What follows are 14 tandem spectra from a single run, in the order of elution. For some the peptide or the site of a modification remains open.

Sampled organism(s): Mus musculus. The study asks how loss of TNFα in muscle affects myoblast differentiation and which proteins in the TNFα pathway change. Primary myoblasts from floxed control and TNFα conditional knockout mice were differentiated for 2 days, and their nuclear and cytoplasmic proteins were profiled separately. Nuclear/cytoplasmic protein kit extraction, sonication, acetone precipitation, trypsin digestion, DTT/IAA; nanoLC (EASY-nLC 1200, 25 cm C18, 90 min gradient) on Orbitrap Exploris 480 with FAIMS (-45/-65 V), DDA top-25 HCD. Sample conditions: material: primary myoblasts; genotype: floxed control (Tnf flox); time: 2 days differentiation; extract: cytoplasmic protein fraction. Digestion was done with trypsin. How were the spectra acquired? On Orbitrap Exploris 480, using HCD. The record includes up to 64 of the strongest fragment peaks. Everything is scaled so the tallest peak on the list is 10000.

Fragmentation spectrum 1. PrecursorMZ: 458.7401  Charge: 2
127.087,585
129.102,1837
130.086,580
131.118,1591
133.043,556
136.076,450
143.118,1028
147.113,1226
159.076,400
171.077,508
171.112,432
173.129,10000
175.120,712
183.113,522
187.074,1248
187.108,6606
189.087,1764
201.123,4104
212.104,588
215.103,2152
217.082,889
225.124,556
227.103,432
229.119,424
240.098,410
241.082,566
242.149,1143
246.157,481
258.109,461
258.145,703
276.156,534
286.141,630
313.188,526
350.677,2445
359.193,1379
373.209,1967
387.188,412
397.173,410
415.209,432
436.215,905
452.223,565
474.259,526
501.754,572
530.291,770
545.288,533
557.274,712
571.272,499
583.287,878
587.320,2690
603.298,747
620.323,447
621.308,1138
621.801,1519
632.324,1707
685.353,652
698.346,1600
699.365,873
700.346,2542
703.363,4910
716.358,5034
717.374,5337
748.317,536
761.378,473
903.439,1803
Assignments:
147.11,y1
530.29,y5
587.32,y6
716.36,y7
201.12,b2
387.19,b4
571.27,b6
129.10,y1-18
130.09,y1-17
698.35,y7-18
183.11,b2-18
173.13,a2
359.19,a4
Proposed peptide: SIEGPSQAK
Confidence in the match: 99%
Runners-up: nothing close
Molecular formula: C38H65N11O15
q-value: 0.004
Cleavage: one end was not made by the enzyme

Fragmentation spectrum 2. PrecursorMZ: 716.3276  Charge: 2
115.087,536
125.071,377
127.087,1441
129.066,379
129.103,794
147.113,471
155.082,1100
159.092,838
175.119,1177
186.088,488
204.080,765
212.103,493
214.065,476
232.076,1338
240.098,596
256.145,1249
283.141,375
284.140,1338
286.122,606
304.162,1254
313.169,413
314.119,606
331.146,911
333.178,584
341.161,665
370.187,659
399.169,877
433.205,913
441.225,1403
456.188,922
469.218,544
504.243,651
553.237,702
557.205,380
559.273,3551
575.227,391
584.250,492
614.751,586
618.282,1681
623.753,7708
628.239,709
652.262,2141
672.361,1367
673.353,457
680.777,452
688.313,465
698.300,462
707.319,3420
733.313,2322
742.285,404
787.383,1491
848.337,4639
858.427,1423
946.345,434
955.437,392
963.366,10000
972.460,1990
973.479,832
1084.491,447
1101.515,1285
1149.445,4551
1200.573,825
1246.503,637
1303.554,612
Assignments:
147.11,y1
333.18,y3
559.27,y5
672.36,y6
787.38,y7
858.43,y8
972.46,y9
1101.52,y10
1200.57,y11
232.08,b2
331.15,b3
129.10,y1-18
955.44,y9-17
1084.49,y10-17
214.07,b2-18
314.12,b3-17
557.21,b5-17
628.24,b6-17
742.29,b7-18
204.08,a2
707.32,precursor-18^2
Proposed peptide: QCVENADLPEGEK
Confidence in the match: 99%
Runners-up: nothing close
Molecular formula: C58H94N16O24S
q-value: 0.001

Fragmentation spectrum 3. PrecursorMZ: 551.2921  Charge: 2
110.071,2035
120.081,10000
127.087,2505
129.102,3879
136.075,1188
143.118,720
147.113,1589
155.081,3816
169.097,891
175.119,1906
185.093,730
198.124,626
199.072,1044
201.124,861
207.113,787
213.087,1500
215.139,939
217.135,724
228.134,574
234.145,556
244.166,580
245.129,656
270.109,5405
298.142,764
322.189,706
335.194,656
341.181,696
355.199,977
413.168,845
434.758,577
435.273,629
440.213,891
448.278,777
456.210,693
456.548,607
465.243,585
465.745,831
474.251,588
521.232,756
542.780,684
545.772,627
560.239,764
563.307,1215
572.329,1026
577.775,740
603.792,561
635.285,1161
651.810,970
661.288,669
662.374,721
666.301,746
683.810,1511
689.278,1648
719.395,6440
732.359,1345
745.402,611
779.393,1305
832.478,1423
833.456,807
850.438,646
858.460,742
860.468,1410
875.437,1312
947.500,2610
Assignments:
147.11,y1
234.15,y2
335.19,y3
448.28,y4
563.31,y5
662.37,y6
719.40,y7
832.48,y8
947.50,y9
474.25,y9^2
155.08,b2
270.11,b3
440.21,b5
129.10,y1-18
465.75,y9-17^2
850.44,b9-18
127.09,a2
542.78,precursor-17^2
Proposed peptide: (+26)-AGDLGVDLTSK
Confidence in the match: 85%
Runners-up: nothing close
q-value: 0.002

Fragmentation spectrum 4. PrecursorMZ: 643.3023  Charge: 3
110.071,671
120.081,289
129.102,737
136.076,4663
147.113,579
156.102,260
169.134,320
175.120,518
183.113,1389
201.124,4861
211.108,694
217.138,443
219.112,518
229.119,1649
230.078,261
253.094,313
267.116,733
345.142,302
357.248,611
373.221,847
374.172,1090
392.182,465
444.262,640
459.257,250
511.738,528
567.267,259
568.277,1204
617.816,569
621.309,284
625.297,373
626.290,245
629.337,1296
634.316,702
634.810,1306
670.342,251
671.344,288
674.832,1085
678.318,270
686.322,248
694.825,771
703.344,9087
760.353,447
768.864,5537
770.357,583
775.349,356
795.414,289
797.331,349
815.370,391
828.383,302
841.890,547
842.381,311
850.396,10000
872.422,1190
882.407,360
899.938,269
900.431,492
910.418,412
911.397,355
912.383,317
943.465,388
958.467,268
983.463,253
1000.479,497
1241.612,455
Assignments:
175.12,y1
373.22,y3
444.26,y4
629.34,y6
511.74,y10^2
568.28,y11^2
617.82,y12^2
674.83,y13^2
703.34,y14^2
768.86,y15^2
850.40,y16^2
567.27,y16^3
899.94,y17^2
229.12,b2
392.18,b3
694.83,y14-17^2
760.35,y15-17^2
841.89,y16-17^2
211.11,b2-18
374.17,b3-18
775.35,b7-18
201.12,a2
136.08,immonium Y
900.43,y17^2 M+1
Proposed peptide: EVYMGNVIQGGEGQAPTR + a sodium ion in place of a proton (+21.982 Da) (site open)
Confidence in the match: 90%
Runners-up: nothing close

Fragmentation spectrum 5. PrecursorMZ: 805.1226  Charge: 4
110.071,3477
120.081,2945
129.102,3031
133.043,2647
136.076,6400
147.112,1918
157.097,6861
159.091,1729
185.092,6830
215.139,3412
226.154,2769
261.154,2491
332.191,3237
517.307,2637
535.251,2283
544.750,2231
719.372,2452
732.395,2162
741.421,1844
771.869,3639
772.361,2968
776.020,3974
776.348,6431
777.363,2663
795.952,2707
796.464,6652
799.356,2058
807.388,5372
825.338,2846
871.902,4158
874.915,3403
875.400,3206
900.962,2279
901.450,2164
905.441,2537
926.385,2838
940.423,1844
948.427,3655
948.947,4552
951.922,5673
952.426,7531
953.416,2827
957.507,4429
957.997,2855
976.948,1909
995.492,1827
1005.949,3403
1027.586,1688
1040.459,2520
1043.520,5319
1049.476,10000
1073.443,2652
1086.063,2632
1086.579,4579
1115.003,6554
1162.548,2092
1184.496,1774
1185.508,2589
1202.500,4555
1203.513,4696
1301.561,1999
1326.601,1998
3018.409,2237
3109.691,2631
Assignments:
517.31,y5
1043.52,y10
771.87,y14^2
807.39,y15^2
871.90,y16^2
951.92,y17^2
1185.51,b10-17
110.07,immonium H
120.08,immonium F
133.04,immonium C(cam)
136.08,immonium Y
952.43,y17^2 M+1
Proposed peptide: YNDFLHDPLSLC(cam)EAC(cam)NPKPNAEN(deam)AISAR
Confidence in the match: 35%
Runners-up: YNDFLHDPLSLC(cam)EAC(cam)NPKPN(deam)AENAISAR (20%)

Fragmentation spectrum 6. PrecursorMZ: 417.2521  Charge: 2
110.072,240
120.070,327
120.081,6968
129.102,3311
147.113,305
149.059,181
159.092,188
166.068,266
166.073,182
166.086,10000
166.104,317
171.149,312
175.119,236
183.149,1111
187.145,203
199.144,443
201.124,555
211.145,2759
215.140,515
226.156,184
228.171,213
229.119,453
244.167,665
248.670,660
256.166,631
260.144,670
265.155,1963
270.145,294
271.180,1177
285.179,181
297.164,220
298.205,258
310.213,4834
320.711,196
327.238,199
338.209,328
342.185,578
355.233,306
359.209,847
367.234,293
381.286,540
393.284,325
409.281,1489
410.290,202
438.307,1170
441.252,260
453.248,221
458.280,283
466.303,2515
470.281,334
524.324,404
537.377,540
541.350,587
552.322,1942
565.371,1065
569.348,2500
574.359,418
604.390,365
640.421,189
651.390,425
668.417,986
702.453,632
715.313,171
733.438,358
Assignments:
166.09,y1
265.16,y2
574.36,y5
702.45,y6
260.14,b2
470.28,b4
569.35,b5
285.18,b5^2
668.42,b6
453.25,b4-17
552.32,b5-17
651.39,b6-17
541.35,a5
640.42,a6
171.15,internal-VV-28
183.15,internal-PL-28
199.14,internal-VV
211.15,internal-PL
226.16,internal-KP
310.21,internal-PLV
409.28,internal-PLVV
438.31,internal-KPLV
120.08,immonium F
Proposed peptide: MKPLVVF
Confidence in the match: 90%
Runners-up: nothing close
Molecular formula: C41H68N8O8S
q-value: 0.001
Cleavage: one end was not made by the enzyme

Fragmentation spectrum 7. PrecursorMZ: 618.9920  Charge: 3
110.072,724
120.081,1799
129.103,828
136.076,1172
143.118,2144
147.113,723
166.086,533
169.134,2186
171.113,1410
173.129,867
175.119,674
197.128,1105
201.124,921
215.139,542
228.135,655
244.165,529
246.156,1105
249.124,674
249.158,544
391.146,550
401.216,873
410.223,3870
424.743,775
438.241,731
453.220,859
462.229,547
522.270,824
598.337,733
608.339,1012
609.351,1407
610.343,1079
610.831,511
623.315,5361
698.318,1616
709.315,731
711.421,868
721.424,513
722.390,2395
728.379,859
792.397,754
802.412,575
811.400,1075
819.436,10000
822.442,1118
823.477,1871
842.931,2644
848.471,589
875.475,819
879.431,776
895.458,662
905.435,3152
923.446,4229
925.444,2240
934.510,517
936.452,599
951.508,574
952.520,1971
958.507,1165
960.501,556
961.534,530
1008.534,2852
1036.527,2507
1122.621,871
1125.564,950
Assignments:
175.12,y1
246.16,y2
522.27,y4
623.32,y5
722.39,y6
819.44,y7
410.22,y7^2
728.38,y13^2
842.93,y15^2
171.11,b2
709.32,b7
923.45,b9
1036.53,b10
802.41,y7-17
401.22,y7-18^2
905.44,b9-18
143.12,a2
244.17,a3
895.46,a9
1008.53,a10
169.13,internal-PV-28
173.13,internal-VT-28
197.13,internal-PV
201.12,internal-VT
215.14,internal-IT
249.12,internal-TF
120.08,immonium F
Proposed peptide: AVTQSAEITIPVTFEAR and a sodium ion in place of a proton (+21.982 Da), position not fixed by the fragments
Confidence in the match: 90%
Runners-up: nothing close

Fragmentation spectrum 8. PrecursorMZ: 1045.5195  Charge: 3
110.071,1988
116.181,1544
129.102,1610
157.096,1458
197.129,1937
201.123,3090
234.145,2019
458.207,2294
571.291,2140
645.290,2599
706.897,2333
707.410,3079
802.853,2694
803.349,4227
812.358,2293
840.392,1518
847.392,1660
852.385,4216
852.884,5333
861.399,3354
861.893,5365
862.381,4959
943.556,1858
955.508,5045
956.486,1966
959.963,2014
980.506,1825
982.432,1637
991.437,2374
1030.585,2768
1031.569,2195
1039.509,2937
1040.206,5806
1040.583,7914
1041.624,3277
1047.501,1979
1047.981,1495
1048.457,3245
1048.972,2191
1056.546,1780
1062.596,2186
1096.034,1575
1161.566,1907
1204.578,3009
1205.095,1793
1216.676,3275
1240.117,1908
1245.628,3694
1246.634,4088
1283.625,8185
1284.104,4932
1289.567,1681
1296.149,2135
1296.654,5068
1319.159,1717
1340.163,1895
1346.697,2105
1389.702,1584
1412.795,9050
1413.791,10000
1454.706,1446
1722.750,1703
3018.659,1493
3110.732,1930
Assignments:
234.15,y2
943.56,y9
1412.80,y14
706.90,y14^2
1245.63,y23^2
1296.15,y24^2
1722.75,b15
991.44,b18^2
1047.98,b19^2
129.10,y1-18
852.88,b15-18^2
982.43,b18-18^2
201.12,a2
1039.51,precursor-18^3
110.07,immonium H
1296.65,y24^2 M+1
1413.79,y14 M+1
Proposed peptide: EVESVTPEHC(cam)IFASNTSALPINQIAAVSK plus a sodium ion in place of a proton (+21.982 Da), site not determined
Confidence in the match: 40%
Runners-up: nothing close

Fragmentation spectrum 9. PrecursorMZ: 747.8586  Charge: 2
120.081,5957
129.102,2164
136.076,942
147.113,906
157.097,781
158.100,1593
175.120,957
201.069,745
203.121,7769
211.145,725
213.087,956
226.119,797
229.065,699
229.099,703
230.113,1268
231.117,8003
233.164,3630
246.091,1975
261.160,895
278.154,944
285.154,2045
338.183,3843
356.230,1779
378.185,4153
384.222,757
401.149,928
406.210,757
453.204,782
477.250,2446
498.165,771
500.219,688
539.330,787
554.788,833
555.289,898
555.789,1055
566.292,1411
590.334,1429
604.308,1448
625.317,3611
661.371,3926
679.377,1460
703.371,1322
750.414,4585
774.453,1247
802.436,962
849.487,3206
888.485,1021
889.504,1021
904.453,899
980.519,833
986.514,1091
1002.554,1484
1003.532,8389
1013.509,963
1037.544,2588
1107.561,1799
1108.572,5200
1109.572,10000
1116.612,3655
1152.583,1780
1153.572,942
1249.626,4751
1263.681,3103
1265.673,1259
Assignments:
175.12,y1
338.18,y2
453.20,y3
566.29,y4
679.38,y5
750.41,y6
849.49,y7
980.52,y8
1037.54,y9
1152.58,y10
1249.63,y11
625.32,y11^2
246.09,b2
661.37,y5-18
229.07,b2-17
498.17,b5-17
401.15,internal-PDGM
500.22,internal-PDGMV
136.08,immonium Y
Proposed peptide: MNPDGMVALLDYR
Confidence in the match: 99%
Runners-up: nothing close
Molecular formula: C64H103N17O20S2
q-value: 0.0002
Cleavage: one end was not made by the enzyme

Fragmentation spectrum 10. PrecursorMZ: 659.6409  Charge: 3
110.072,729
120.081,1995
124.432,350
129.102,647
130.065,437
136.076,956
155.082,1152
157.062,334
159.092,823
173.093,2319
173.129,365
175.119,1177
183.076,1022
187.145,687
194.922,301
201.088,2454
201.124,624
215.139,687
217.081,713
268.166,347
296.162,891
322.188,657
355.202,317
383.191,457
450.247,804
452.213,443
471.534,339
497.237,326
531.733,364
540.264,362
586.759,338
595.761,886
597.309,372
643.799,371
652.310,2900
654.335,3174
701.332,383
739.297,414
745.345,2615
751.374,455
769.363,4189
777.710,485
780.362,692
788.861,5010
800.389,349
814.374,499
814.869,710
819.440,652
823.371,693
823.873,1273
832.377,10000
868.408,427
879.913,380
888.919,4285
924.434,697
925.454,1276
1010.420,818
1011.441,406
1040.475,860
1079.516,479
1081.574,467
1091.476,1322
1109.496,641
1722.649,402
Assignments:
175.12,y1
322.19,y2
450.25,y3
597.31,y4
654.34,y5
769.36,y6
925.45,y8
531.73,y9^2
595.76,y10^2
652.31,y11^2
745.35,y12^2
788.86,y13^2
832.38,y14^2
888.92,y15^2
924.43,y16^2
201.09,b2
1109.50,b10
586.76,y10-18^2
643.80,y11-17^2
823.37,y14-18^2
823.87,y14-17^2
879.91,y15-18^2
183.08,b2-18
296.16,b3-18
383.19,b4-18
1091.48,b10-18
173.09,a2
173.13,internal-LS-28
201.12,internal-LS
120.08,immonium F
159.09,immonium W
Proposed peptide: EALSSWLQDGVDGFQFR, carrying a sodium ion in place of a proton (+21.982 Da) at an undetermined site
Confidence in the match: 90%
Runners-up: nothing close

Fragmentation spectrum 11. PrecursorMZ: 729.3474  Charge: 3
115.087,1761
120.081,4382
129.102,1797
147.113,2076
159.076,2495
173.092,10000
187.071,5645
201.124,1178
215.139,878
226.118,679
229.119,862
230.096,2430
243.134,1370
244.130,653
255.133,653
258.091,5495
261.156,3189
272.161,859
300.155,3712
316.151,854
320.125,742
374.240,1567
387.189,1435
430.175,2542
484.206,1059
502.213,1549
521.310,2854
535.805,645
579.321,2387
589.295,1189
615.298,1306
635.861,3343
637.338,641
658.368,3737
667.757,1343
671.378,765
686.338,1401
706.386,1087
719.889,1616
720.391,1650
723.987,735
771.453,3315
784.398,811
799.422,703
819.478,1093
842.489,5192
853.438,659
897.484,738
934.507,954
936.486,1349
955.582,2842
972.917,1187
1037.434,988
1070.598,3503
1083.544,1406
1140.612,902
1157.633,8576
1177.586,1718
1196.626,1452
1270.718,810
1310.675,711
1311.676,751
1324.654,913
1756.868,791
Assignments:
173.09,y2
430.18,y4
229.12,b2
706.39,b6
819.48,b7
934.51,b8
1177.59,b10
589.30,b10^2
1324.65,b11
1756.87,b15
201.12,a2
320.13,internal-FDG
120.08,immonium F
Proposed peptide: VELLHNIDQDFFDGLPC(cam)PG
Confidence in the match: 90%
Runners-up: nothing close
Molecular formula: C98H144N24O31S
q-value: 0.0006
Cleavage: one end was not made by the enzyme

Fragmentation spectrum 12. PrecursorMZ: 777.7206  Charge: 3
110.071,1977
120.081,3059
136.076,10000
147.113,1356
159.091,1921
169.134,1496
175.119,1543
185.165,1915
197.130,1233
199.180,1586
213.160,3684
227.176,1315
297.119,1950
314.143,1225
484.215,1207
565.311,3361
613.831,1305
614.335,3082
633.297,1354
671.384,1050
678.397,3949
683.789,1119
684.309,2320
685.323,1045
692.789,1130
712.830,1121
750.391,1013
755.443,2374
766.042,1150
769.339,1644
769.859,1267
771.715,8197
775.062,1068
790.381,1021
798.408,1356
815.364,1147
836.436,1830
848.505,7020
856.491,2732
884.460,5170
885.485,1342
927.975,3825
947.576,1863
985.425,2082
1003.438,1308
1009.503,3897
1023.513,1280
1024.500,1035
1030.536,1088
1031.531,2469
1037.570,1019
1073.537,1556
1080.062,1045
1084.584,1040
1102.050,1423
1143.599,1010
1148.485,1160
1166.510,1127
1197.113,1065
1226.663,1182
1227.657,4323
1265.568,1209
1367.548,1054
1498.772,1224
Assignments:
175.12,y1
565.31,y5
678.40,y6
848.51,y8
947.58,y9
1226.66,y11
613.83,y11^2
884.46,y16^2
927.98,y17^2
1009.50,y18^2
1073.54,y19^2
1102.05,y20^2
314.14,b3
297.12,b3-17
1367.55,b12-17
771.72,precursor-18^3
185.17,internal-VI-28
213.16,internal-VI
136.08,immonium Y
Proposed peptide: QGQYSPMAIEEQVAVIYAGVR, carrying a sodium ion in place of a proton (+21.982 Da) at an undetermined site
Confidence in the match: 90%
Runners-up: nothing close

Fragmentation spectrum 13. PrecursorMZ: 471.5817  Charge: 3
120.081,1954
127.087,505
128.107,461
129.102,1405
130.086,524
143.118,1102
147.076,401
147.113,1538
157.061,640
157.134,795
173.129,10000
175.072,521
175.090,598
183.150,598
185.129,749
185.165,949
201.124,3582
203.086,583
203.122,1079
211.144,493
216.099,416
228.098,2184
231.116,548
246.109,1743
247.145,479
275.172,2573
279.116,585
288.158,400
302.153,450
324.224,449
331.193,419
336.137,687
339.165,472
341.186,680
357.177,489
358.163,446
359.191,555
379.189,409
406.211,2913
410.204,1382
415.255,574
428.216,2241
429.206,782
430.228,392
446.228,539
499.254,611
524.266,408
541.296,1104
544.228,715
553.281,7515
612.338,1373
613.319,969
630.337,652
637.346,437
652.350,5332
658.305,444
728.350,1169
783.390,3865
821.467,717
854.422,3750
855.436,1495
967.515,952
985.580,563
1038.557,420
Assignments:
147.11,y1
275.17,y3
406.21,y4
553.28,y5
652.35,y6
783.39,y7
854.42,y8
967.52,y9
1038.56,y10
201.12,b2
288.16,b3
446.23,b5
630.34,b7
129.10,y1-18
130.09,y1-17
357.18,b4-18
428.22,b5-18
541.30,b6-18
612.34,b7-18
173.13,a2
147.08,internal-SS-28
157.06,internal-SS-18
157.13,internal-AL-28
175.07,internal-SS
175.09,internal-AM-28
185.13,internal-AL
203.09,internal-AM
203.12,internal-MV-28
228.10,internal-SSA-18
231.12,internal-MV
246.11,internal-SSA
247.15,internal-VF
279.12,internal-FM
302.15,internal-AMV
336.14,internal-FMG
359.19,internal-ISSA
120.08,immonium F
Proposed peptide: SISSALAMVFMGAK
Confidence in the match: 99%
Runners-up: nothing close
Molecular formula: C62H105N15O18S2
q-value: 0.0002
Cleavage: one end was not made by the enzyme

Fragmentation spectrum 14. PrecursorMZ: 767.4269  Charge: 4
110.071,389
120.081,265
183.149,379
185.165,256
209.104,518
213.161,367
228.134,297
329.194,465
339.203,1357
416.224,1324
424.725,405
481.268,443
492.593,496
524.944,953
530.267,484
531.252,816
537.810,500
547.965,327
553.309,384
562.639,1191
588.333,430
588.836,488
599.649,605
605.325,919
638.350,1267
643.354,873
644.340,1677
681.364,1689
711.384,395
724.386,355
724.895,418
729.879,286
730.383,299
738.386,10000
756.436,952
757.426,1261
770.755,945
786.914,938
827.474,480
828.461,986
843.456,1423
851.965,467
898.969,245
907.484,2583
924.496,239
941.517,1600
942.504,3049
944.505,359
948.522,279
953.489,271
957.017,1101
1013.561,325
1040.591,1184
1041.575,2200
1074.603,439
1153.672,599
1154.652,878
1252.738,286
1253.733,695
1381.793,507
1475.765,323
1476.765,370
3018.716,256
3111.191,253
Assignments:
329.19,y3
416.22,y4
530.27,y5
643.35,y6
756.44,y7
827.47,y8
942.50,y9
1041.58,y10
1154.65,y11
1253.73,y12
1381.79,y13
209.10,b2
711.38,b6
424.73,b7^2
481.27,b8^2
1074.60,b9
537.81,b9^2
588.33,b10^2
681.36,b12^2
1475.77,b13
738.39,b13^2
492.59,b13^3
786.91,b14^2
524.94,b14^3
843.46,b15^2
562.64,b15^3
907.48,b16^2
605.33,b16^3
957.02,b17^2
638.35,b17^3
1013.56,b18^2
924.50,y9-18
729.88,b13-17^2
898.97,b16-17^2
185.17,internal-VL-28
213.16,internal-VL
228.13,internal-QV
339.20,internal-PLQ
110.07,immonium H
120.08,immonium F
588.84,b10^2 M+1
730.38,b13-17^2 M+1
1476.77,b13 M+1
Proposed peptide: HAFEIIHLLTGENPLQVLVN(deam)AIINSGPR
Confidence in the match: 45%
Runners-up: HAFEIIHLLTGENPLQVLVNAIIN(deam)SGPR (35%); HAFEIIHLLTGENPLQVLVNAIINSGPR isolated at M+1 (10%)